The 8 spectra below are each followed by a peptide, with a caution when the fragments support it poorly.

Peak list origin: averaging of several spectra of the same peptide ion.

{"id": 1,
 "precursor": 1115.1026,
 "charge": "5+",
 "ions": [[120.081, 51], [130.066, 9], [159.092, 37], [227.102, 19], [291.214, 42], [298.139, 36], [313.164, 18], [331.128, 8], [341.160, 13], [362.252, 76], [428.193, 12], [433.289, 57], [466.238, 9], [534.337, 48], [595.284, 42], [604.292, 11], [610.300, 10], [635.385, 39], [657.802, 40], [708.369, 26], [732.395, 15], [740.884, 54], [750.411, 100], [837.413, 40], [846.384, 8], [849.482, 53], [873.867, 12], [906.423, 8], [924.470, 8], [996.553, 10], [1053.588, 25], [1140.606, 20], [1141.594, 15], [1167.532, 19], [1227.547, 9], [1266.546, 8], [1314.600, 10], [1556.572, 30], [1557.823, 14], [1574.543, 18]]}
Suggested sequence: (+144.10)-SSFELESENFMENGANIAEDDNHVHAQQS(+79.97)PLEPEAPGWSGFVDTTAAK(+144.10), probability 90%
Assignments:
120.081 → Imm-F
159.092 → Imm-W
227.102 → int(EP)
291.214 → y(1)
298.139 → int(PEA)
331.128 → int(SEN)
341.160 → int(PGW)
362.252 → y(2)
428.193 → int(PGWS)
433.289 → y(3)
466.238 → b(3)
534.337 → y(4)
595.284 → b(4)
635.385 → y(5)
708.369 → b(5)
732.395 → y(6)-H2O
740.884 → y(13)(2+)
750.411 → y(6)
837.413 → b(6)
849.482 → y(7)
906.423 → b(7)-H2O
996.553 → y(8)
1140.606 → y(10)
1141.594 → y(10) M+1
1167.532 → b(9)
1314.600 → b(10)

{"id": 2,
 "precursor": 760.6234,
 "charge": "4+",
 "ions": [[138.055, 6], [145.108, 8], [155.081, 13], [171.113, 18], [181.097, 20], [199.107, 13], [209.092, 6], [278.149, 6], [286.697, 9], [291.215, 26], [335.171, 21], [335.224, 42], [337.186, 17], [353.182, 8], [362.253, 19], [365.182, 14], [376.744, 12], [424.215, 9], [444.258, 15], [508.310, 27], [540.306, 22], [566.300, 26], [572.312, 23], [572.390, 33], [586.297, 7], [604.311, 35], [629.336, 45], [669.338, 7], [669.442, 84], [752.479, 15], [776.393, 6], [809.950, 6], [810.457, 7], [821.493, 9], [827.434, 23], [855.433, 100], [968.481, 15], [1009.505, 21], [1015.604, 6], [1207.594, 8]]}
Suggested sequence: (+144.10)-LGEQGPEPGPTPPQTPT(+79.97)PPST(+79.97)PPLAK(+144.10), probability 50%; or (+144.10)-LGEQGPEPGPTPPQT(+79.97)PTPPST(+79.97)PPLAK(+144.10), probability 35%
Assignments for the first candidate:
145.108 → cleaved tag
155.081 → int(GP)
171.113 → int(PT-CO)
181.097 → int(PT-H2O)
199.107 → int(PT)
286.697 → y(4)(2+)
291.215 → y(1)
335.224 → y(5)(2+)
353.182 → int(PGPT)
362.253 → y(2)
376.744 → y(6)-H3PO4(2+)
424.215 → int(TPPQ)
444.258 → b(3)
566.300 → y(9)(2+)
572.312 → b(4)
572.390 → y(4)
629.336 → b(5)
669.442 → y(5)
752.479 → y(6)-H3PO4
827.434 → a(7)
855.433 → b(7)
1009.505 → b(9)
1207.594 → b(11)

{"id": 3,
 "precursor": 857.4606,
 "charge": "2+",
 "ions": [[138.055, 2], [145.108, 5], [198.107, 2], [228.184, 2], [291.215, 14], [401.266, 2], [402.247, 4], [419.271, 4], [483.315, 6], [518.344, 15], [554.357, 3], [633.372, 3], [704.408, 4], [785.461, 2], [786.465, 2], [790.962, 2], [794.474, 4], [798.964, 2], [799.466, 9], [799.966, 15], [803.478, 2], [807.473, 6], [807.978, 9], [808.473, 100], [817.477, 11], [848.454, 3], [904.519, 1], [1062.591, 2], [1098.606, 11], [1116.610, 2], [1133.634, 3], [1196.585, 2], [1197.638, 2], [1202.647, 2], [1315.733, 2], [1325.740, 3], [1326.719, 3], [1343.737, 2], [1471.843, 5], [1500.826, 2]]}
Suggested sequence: (+144.10)-RLS(+79.97)AGTTVADVQK(+144.10), probability 99%
Assignments:
145.108 → cleaved tag
291.215 → y(1)
401.266 → y(2)-H2O
402.247 → y(6)(2+)
419.271 → y(2)
483.315 → b(3)-H3PO4
518.344 → y(3)
554.357 → b(4)-H3PO4
633.372 → y(4)
704.408 → y(5)
785.461 → y(6)-H2O
803.478 → y(6)
808.473 → precursor-H3PO4(2+)
848.454 → precursor-H2O(2+)
904.519 → y(7)
1062.591 → y(9)
1098.606 → b(10)-H3PO4
1116.610 → y(10)-NH3
1133.634 → y(10)
1196.585 → b(10)
1202.647 → y(11)-H3PO4
1315.733 → y(12)-H3PO4
1325.740 → b(12)-H3PO4

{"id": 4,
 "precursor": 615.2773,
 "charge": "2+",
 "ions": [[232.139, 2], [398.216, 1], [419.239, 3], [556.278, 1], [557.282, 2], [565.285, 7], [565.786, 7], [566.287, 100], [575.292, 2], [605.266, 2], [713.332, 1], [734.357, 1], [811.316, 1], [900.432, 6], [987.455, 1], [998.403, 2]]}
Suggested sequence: (+144.10)-SPS(+79.97)WEPFR, probability 90%
Assignments:
232.139 → b(1)
398.216 → b(3)-H3PO4
419.239 → y(3)
566.287 → precursor-H3PO4(2+)
713.332 → b(5)-H3PO4
734.357 → y(5)
811.316 → b(5)
900.432 → y(7)-H3PO4
998.403 → y(7)

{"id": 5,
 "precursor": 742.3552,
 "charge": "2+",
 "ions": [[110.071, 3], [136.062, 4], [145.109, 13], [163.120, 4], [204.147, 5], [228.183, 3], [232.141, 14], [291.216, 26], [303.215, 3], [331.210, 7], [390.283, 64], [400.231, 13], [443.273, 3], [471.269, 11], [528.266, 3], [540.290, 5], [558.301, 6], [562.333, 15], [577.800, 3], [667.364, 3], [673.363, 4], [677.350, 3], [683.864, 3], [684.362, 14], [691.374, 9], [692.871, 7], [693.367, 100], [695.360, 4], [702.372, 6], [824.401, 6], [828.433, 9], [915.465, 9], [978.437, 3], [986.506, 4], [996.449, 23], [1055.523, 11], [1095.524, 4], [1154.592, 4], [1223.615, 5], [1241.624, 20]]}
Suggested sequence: (+144.10)-SVS(+79.97)ASHEGDVK(+144.10), probability 99%
Assignments:
110.071 → Imm-H
145.109 → cleaved tag
204.147 → a(1)
232.141 → b(1)
291.216 → y(1)
303.215 → a(2)
331.210 → b(2)
390.283 → y(2)
400.231 → b(3)-H3PO4
471.269 → b(4)-H3PO4
528.266 → y(9)-H3PO4(2+)
558.301 → b(5)-H3PO4
562.333 → y(4)
577.800 → y(10)-H3PO4(2+)
673.363 → y(5)-H2O
691.374 → y(5)
693.367 → precursor-H3PO4(2+)
695.360 → b(6)-H3PO4
824.401 → b(7)-H3PO4
828.433 → y(6)
915.465 → y(7)
986.506 → y(8)
996.449 → b(9)-H3PO4
1055.523 → y(9)-H3PO4
1095.524 → b(10)-H3PO4
1154.592 → y(10)-H3PO4

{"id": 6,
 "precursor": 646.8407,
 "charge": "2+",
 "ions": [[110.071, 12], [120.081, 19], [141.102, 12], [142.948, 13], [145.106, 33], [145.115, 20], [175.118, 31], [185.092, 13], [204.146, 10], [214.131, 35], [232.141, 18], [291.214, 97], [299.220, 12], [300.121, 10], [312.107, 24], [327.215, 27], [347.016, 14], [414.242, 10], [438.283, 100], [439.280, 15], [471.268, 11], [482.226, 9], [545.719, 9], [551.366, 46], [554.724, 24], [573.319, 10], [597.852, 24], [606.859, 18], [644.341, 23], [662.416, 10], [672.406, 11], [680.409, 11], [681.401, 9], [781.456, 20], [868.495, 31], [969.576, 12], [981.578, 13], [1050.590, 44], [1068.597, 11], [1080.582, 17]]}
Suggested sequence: (+144.10)-S(+79.97)LSTEIFK(+144.10), probability 50%; or (+144.10)-S(+79.97)LSTELFK(+144.10), probability 50%
Assignments for the first candidate:
120.081 → Imm-F
145.106 → cleaved tag
291.214 → y(1)
312.107 → b(1)
327.215 → b(2)-H3PO4
414.242 → b(3)-H3PO4
438.283 → y(2)
439.280 → y(2) M+1
551.366 → y(3)
597.852 → precursor-H3PO4(2+)
644.341 → b(5)-H3PO4
680.409 → y(4)
681.401 → y(4) M+1
781.456 → y(5)
868.495 → y(6)
981.578 → y(7)

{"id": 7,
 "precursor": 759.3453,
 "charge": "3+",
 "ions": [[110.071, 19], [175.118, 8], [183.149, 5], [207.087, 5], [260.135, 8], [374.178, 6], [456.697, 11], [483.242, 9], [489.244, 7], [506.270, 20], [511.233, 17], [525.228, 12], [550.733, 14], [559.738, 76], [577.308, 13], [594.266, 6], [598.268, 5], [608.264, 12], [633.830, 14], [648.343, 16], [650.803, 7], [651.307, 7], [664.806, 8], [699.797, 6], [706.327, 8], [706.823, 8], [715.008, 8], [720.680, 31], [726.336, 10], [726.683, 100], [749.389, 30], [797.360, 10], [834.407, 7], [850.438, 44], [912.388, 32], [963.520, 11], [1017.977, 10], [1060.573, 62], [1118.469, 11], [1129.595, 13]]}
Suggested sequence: (+144.10)-DNHSQADHS(+79.97)PLTTAAPFSR, probability 99%
Assignments:
110.071 → Imm-H
175.118 → y(1)
260.135 → b(1)
374.178 → b(2)
456.697 → b(7)(2+)
483.242 → a(3)
489.244 → y(4)-NH3
506.270 → y(4)
511.233 → b(3)
525.228 → b(8)(2+)
559.738 → b(9)-H3PO4(2+)
577.308 → y(5)
598.268 → b(4)
608.264 → b(10)-H3PO4(2+)
633.830 → y(12)-H3PO4(2+)
648.343 → y(6)
664.806 → b(11)-H3PO4(2+)
726.683 → precursor-H3PO4(3+)
749.389 → y(7)
797.360 → b(6)
834.407 → y(16)-H3PO4(2+)
850.438 → y(8)
912.388 → b(7)
963.520 → y(9)
1060.573 → y(10)
1118.469 → b(9)-H3PO4
1129.595 → y(11)-H3PO4

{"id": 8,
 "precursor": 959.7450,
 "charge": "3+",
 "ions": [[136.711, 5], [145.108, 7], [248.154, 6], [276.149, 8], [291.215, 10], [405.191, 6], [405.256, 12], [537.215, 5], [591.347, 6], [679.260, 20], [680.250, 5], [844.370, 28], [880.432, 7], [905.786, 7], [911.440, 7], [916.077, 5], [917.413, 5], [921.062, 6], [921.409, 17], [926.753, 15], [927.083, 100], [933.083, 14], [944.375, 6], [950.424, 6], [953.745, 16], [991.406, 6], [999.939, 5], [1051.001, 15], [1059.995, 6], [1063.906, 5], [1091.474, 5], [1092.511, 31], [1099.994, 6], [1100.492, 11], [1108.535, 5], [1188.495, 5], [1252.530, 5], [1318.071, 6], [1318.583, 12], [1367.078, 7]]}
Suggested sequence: (+144.10)-MEC(+57.02)NPSQVNGSRNS(+79.97)PDEC(+57.02)SVNK(+144.10), probability 80%; or (+144.10)-MEC(+57.02)NPSQVNGS(+79.97)RNSPDEC(+57.02)SVNK(+144.10), probability 10%
Assignments for the first candidate:
145.108 → cleaved tag
248.154 → a(1)
276.149 → b(1)
291.215 → y(1)
405.191 → b(2)
405.256 → y(2)
537.215 → a(3)
591.347 → y(4)
679.260 → b(4)
844.370 → b(14)-H3PO4(2+)
880.432 → y(6)
927.083 → precursor-H3PO4(3+)
950.424 → b(16)-H3PO4(2+)
953.745 → precursor-H2O(3+)
991.406 → b(7)
1051.001 → y(18)-H3PO4(2+)
1063.906 → b(17)(2+)
1091.474 → y(18)-NH3(2+)
1092.511 → y(8)
1099.994 → y(18)(2+)
1100.492 → y(18)(2+) M+1
1252.530 → y(21)-H3PO4(2+)

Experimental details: The biological material was derived from Mus musculus. The data were collected using HCD fragmentation.